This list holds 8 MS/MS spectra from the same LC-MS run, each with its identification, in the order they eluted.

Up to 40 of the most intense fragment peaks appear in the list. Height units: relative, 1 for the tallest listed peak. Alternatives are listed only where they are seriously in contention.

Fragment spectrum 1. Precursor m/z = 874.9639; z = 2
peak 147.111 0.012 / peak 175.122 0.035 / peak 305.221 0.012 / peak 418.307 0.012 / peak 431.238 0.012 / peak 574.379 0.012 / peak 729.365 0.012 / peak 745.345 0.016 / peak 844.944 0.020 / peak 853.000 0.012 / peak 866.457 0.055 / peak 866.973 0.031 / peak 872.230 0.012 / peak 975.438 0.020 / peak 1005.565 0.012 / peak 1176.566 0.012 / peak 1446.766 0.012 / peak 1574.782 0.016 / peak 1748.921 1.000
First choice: (itraq8)-LRAETEQGEQQR 90%
Elemental formula: C64[13C]7H121N24[15N]O26
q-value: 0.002
Fragment assignments:
peak 147.111 0.012 n/a / peak 175.122 0.035 y(1) / peak 305.221 0.012 n/a / peak 418.307 0.012 n/a / peak 431.238 0.012 y(3) / peak 574.379 0.012 n/a / peak 729.365 0.012 n/a / peak 745.345 0.016 y(6) / peak 844.944 0.020 n/a / peak 853.000 0.012 n/a / peak 866.457 0.055 precursor-NH3++ / peak 866.973 0.031 n/a / peak 872.230 0.012 n/a / peak 975.438 0.020 y(8) / peak 1005.565 0.012 n/a / peak 1176.566 0.012 n/a / peak 1446.766 0.012 b(10) / peak 1574.782 0.016 b(11) / peak 1748.921 1.000 precursor

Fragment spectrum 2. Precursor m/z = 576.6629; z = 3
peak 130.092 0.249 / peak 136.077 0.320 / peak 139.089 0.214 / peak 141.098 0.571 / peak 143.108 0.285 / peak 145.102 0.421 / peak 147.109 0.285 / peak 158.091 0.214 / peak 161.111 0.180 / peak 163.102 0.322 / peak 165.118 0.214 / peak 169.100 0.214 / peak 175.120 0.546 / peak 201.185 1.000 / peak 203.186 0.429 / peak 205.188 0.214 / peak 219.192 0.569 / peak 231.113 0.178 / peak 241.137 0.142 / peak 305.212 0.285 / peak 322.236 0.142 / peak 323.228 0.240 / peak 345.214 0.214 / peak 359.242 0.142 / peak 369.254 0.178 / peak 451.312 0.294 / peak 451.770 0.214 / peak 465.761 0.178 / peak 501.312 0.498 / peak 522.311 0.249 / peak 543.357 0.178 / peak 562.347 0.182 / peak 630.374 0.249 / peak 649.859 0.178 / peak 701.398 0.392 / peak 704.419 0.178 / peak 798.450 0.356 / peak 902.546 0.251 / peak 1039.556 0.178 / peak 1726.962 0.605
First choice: (itraq8)-RVEPGSPAEAAALR 99%
Elemental formula: C67[13C]7H126N23[15N]O23
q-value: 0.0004
Fragment assignments:
peak 130.092 0.249 n/a / peak 136.077 0.320 n/a / peak 139.089 0.214 n/a / peak 141.098 0.571 n/a / peak 143.108 0.285 n/a / peak 145.102 0.421 n/a / peak 147.109 0.285 n/a / peak 158.091 0.214 y(1)-NH3 / peak 161.111 0.180 n/a / peak 163.102 0.322 n/a / peak 165.118 0.214 n/a / peak 169.100 0.214 n/a / peak 175.120 0.546 y(1) / peak 201.185 1.000 n/a / peak 203.186 0.429 n/a / peak 205.188 0.214 n/a / peak 219.192 0.569 n/a / peak 231.113 0.178 n/a / peak 241.137 0.142 n/a / peak 305.212 0.285 intact tag / peak 322.236 0.142 n/a / peak 323.228 0.240 n/a / peak 345.214 0.214 b(3)++ / peak 359.242 0.142 y(3) / peak 369.254 0.178 n/a / peak 451.312 0.294 n/a / peak 451.770 0.214 n/a / peak 465.761 0.178 n/a / peak 501.312 0.498 y(5) / peak 522.311 0.249 n/a / peak 543.357 0.178 b(2)-NH3 / peak 562.347 0.182 n/a / peak 630.374 0.249 n/a / peak 649.859 0.178 b(10)++ / peak 701.398 0.392 y(7) / peak 704.419 0.178 n/a / peak 798.450 0.356 y(8) / peak 902.546 0.251 n/a / peak 1039.556 0.178 y(11) / peak 1726.962 0.605 n/a

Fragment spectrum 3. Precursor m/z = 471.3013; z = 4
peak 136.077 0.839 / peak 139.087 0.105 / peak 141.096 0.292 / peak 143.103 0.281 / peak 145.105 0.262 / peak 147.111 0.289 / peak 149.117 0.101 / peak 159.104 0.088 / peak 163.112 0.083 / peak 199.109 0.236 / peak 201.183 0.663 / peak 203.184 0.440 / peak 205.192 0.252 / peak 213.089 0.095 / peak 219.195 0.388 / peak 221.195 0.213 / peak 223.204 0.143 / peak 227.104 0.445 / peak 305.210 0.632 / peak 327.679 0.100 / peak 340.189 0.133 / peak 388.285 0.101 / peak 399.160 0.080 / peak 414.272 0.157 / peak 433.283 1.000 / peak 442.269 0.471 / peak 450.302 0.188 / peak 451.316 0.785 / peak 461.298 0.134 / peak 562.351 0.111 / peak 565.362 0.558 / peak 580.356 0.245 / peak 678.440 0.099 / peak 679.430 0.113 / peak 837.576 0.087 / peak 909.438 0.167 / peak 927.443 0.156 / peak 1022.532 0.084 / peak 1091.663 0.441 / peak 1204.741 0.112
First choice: (itraq8)-QK(itraq8)PELLNK(itraq8) 99%
Elemental formula: C64[13C]21H148N21[15N]3O22
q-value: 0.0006
Fragment assignments:
peak 136.077 0.839 n/a / peak 139.087 0.105 n/a / peak 141.096 0.292 n/a / peak 143.103 0.281 n/a / peak 145.105 0.262 n/a / peak 147.111 0.289 n/a / peak 149.117 0.101 n/a / peak 159.104 0.088 n/a / peak 163.112 0.083 n/a / peak 199.109 0.236 n/a / peak 201.183 0.663 n/a / peak 203.184 0.440 n/a / peak 205.192 0.252 n/a / peak 213.089 0.095 n/a / peak 219.195 0.388 n/a / peak 221.195 0.213 n/a / peak 223.204 0.143 n/a / peak 227.104 0.445 n/a / peak 305.210 0.632 intact tag / peak 327.679 0.100 n/a / peak 340.189 0.133 n/a / peak 388.285 0.101 n/a / peak 399.160 0.080 n/a / peak 414.272 0.157 n/a / peak 433.283 1.000 b(2)++ / peak 442.269 0.471 n/a / peak 450.302 0.188 n/a / peak 451.316 0.785 y(1) / peak 461.298 0.134 n/a / peak 562.351 0.111 n/a / peak 565.362 0.558 y(2) / peak 580.356 0.245 n/a / peak 678.440 0.099 y(3) / peak 679.430 0.113 n/a / peak 837.576 0.087 a(2) / peak 909.438 0.167 n/a / peak 927.443 0.156 n/a / peak 1022.532 0.084 n/a / peak 1091.663 0.441 b(4) / peak 1204.741 0.112 b(5)

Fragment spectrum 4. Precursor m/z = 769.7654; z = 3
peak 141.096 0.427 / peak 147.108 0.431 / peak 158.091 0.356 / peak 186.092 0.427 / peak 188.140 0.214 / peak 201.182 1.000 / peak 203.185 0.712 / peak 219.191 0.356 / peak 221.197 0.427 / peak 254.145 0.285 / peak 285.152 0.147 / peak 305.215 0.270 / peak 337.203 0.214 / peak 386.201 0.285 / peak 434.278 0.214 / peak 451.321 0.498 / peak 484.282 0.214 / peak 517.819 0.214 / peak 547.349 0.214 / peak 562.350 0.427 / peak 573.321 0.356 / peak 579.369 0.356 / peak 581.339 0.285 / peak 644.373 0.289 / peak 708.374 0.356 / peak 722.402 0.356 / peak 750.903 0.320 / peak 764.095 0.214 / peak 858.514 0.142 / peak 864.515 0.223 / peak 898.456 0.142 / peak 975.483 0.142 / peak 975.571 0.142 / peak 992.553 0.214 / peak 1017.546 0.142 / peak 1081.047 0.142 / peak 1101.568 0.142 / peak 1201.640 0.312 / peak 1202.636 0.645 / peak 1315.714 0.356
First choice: (itraq8)-QREELGQGLQGVEQK(itraq8) 99%
Elemental formula: C84[13C]14H167N29[15N]2O32
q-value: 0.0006
Fragment assignments:
peak 141.096 0.427 n/a / peak 147.108 0.431 n/a / peak 158.091 0.356 n/a / peak 186.092 0.427 n/a / peak 188.140 0.214 n/a / peak 201.182 1.000 n/a / peak 203.185 0.712 n/a / peak 219.191 0.356 n/a / peak 221.197 0.427 n/a / peak 254.145 0.285 n/a / peak 285.152 0.147 int(QGV) / peak 305.215 0.270 n/a / peak 337.203 0.214 n/a / peak 386.201 0.285 n/a / peak 434.278 0.214 n/a / peak 451.321 0.498 y(1) / peak 484.282 0.214 n/a / peak 517.819 0.214 n/a / peak 547.349 0.214 n/a / peak 562.350 0.427 y(2)-NH3 / peak 573.321 0.356 b(7)++ / peak 579.369 0.356 y(2) / peak 581.339 0.285 n/a / peak 644.373 0.289 n/a / peak 708.374 0.356 n/a / peak 722.402 0.356 b(10)++ / peak 750.903 0.320 b(11)++ / peak 764.095 0.214 precursor-NH3+++ / peak 858.514 0.142 n/a / peak 864.515 0.223 y(5) / peak 898.456 0.142 n/a / peak 975.483 0.142 n/a / peak 975.571 0.142 n/a / peak 992.553 0.214 y(6) / peak 1017.546 0.142 b(6) / peak 1081.047 0.142 n/a / peak 1101.568 0.142 n/a / peak 1201.640 0.312 n/a / peak 1202.636 0.645 b(8) / peak 1315.714 0.356 b(9)

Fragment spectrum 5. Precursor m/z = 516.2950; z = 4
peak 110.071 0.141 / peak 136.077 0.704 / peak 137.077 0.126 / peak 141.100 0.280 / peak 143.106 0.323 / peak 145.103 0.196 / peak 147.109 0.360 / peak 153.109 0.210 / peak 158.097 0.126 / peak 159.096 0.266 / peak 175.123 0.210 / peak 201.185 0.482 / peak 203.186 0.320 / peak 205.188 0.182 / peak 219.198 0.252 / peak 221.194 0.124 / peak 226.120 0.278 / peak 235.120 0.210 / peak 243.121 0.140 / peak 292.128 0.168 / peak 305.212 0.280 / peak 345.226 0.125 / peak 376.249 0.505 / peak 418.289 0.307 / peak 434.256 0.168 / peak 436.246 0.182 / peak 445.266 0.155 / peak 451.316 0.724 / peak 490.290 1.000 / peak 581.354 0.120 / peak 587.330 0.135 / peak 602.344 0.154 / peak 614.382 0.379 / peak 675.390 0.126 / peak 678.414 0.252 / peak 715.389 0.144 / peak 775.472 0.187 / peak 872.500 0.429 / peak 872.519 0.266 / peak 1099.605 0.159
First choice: (itraq8)-ANPQLGAYAPPPHVIGR 90%
Elemental formula: C87[13C]7H148N27[15N]O24
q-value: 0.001
Fragment assignments:
peak 110.071 0.141 imm. H / peak 136.077 0.704 imm. Y / peak 137.077 0.126 n/a / peak 141.100 0.280 n/a / peak 143.106 0.323 n/a / peak 145.103 0.196 n/a / peak 147.109 0.360 n/a / peak 153.109 0.210 n/a / peak 158.097 0.126 n/a / peak 159.096 0.266 n/a / peak 175.123 0.210 n/a / peak 201.185 0.482 n/a / peak 203.186 0.320 n/a / peak 205.188 0.182 n/a / peak 219.198 0.252 n/a / peak 221.194 0.124 n/a / peak 226.120 0.278 n/a / peak 235.120 0.210 n/a / peak 243.121 0.140 n/a / peak 292.128 0.168 int(GAY) / peak 305.212 0.280 intact tag / peak 345.226 0.125 y(3) / peak 376.249 0.505 b(1) / peak 418.289 0.307 n/a / peak 434.256 0.168 n/a / peak 436.246 0.182 n/a / peak 445.266 0.155 n/a / peak 451.316 0.724 n/a / peak 490.290 1.000 b(2) / peak 581.354 0.120 y(5) / peak 587.330 0.135 n/a / peak 602.344 0.154 n/a / peak 614.382 0.379 n/a / peak 675.390 0.126 n/a / peak 678.414 0.252 y(6) / peak 715.389 0.144 n/a / peak 775.472 0.187 y(7) / peak 872.500 0.429 n/a / peak 872.519 0.266 y(8) / peak 1099.605 0.159 n/a

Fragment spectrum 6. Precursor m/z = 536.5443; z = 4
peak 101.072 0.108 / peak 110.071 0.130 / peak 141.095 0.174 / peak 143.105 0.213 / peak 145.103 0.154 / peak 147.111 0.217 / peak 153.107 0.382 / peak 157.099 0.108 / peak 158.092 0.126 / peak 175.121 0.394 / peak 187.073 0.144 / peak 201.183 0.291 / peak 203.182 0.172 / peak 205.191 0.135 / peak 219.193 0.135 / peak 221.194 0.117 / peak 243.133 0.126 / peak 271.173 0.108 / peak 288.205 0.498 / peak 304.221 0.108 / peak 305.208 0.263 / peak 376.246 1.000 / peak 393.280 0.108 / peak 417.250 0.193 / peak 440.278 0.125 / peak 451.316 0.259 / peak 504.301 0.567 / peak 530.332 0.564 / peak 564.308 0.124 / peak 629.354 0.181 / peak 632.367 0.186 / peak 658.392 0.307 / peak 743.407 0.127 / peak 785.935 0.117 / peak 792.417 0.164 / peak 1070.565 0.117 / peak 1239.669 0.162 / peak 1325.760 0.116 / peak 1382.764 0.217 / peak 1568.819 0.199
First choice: (itraq8)-AQAGEGVRPSPMQLELR 99%
Elemental formula: C84[13C]7H155N28[15N]O28S
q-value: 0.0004
Fragment assignments:
peak 101.072 0.108 imm. Q / peak 110.071 0.130 n/a / peak 141.095 0.174 n/a / peak 143.105 0.213 n/a / peak 145.103 0.154 n/a / peak 147.111 0.217 n/a / peak 153.107 0.382 n/a / peak 157.099 0.108 int(GV) / peak 158.092 0.126 y(1)-NH3 / peak 175.121 0.394 y(1) / peak 187.073 0.144 int(GE) / peak 201.183 0.291 n/a / peak 203.182 0.172 n/a / peak 205.191 0.135 n/a / peak 219.193 0.135 n/a / peak 221.194 0.117 n/a / peak 243.133 0.126 int(LE) / peak 271.173 0.108 y(2)-NH3 / peak 288.205 0.498 y(2) / peak 304.221 0.108 n/a / peak 305.208 0.263 n/a / peak 376.246 1.000 b(1) / peak 393.280 0.108 n/a / peak 417.250 0.193 y(3) / peak 440.278 0.125 n/a / peak 451.316 0.259 n/a / peak 504.301 0.567 b(2) / peak 530.332 0.564 y(4) / peak 564.308 0.124 n/a / peak 629.354 0.181 b(10)++ / peak 632.367 0.186 b(4) / peak 658.392 0.307 y(5) / peak 743.407 0.127 b(12)++ / peak 785.935 0.117 n/a / peak 792.417 0.164 n/a / peak 1070.565 0.117 y(9) / peak 1239.669 0.162 b(10)-H2O / peak 1325.760 0.116 y(11) / peak 1382.764 0.217 y(12) / peak 1568.819 0.199 y(14)

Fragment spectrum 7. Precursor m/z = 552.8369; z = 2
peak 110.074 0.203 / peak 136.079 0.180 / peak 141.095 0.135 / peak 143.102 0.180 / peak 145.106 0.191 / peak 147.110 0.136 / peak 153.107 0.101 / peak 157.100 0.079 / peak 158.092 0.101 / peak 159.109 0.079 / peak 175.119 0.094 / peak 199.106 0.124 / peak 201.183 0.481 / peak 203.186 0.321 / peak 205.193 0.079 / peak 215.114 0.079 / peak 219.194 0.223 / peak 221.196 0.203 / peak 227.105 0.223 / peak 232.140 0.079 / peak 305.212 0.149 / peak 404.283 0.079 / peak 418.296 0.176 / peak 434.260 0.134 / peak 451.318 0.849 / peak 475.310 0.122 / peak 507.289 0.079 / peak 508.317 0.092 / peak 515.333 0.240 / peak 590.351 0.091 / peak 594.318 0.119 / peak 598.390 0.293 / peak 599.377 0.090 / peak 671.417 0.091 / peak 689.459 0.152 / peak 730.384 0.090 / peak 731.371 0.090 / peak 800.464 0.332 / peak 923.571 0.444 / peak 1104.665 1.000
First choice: (itraq8)-LGDLGLGR 90%
Elemental formula: C41[13C]7H85N14[15N]O14
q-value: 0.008
Fragment assignments:
peak 110.074 0.203 n/a / peak 136.079 0.180 n/a / peak 141.095 0.135 n/a / peak 143.102 0.180 n/a / peak 145.106 0.191 n/a / peak 147.110 0.136 n/a / peak 153.107 0.101 n/a / peak 157.100 0.079 n/a / peak 158.092 0.101 y(1)-NH3 / peak 159.109 0.079 n/a / peak 175.119 0.094 y(1) / peak 199.106 0.124 n/a / peak 201.183 0.481 n/a / peak 203.186 0.321 n/a / peak 205.193 0.079 n/a / peak 215.114 0.079 y(2)-NH3 / peak 219.194 0.223 n/a / peak 221.196 0.203 n/a / peak 227.105 0.223 n/a / peak 232.140 0.079 y(2) / peak 305.212 0.149 intact tag / peak 404.283 0.079 n/a / peak 418.296 0.176 b(1) / peak 434.260 0.134 n/a / peak 451.318 0.849 n/a / peak 475.310 0.122 b(2) / peak 507.289 0.079 n/a / peak 508.317 0.092 n/a / peak 515.333 0.240 y(5) / peak 590.351 0.091 b(3) / peak 594.318 0.119 n/a / peak 598.390 0.293 n/a / peak 599.377 0.090 n/a / peak 671.417 0.091 n/a / peak 689.459 0.152 n/a / peak 730.384 0.090 n/a / peak 731.371 0.090 n/a / peak 800.464 0.332 n/a / peak 923.571 0.444 n/a / peak 1104.665 1.000 precursor

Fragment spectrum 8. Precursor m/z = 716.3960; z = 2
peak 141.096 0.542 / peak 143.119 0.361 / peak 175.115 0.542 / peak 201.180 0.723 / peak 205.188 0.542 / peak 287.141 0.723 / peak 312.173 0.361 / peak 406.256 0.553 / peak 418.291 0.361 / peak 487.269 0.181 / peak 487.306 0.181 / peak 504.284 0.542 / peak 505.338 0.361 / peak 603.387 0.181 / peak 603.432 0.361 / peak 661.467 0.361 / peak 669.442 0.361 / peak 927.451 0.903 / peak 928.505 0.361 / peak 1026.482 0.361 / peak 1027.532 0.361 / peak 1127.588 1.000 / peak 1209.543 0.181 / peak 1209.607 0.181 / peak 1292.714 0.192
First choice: (itraq8)-TVFFESLER 90%
Elemental formula: C59[13C]7H102N15[15N]O19
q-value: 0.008
Fragment assignments:
peak 141.096 0.542 n/a / peak 143.119 0.361 n/a / peak 175.115 0.542 n/a / peak 201.180 0.723 n/a / peak 205.188 0.542 n/a / peak 287.141 0.723 n/a / peak 312.173 0.361 n/a / peak 406.256 0.553 b(1) / peak 418.291 0.361 n/a / peak 487.269 0.181 n/a / peak 487.306 0.181 n/a / peak 504.284 0.542 y(4) / peak 505.338 0.361 b(2) / peak 603.387 0.181 n/a / peak 603.432 0.361 n/a / peak 661.467 0.361 n/a / peak 669.442 0.361 n/a / peak 927.451 0.903 y(7) / peak 928.505 0.361 b(5) / peak 1026.482 0.361 n/a / peak 1027.532 0.361 n/a / peak 1127.588 1.000 n/a / peak 1209.543 0.181 n/a / peak 1209.607 0.181 n/a / peak 1292.714 0.192 n/a

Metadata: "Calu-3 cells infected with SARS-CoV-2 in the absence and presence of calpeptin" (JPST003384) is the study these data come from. This sample is of Homo sapiens origin. Sample conditions: strain: Calu-3; material: cells. The digesting enzyme was trypsin. The instrument in this experiment was TripleTOF 5600.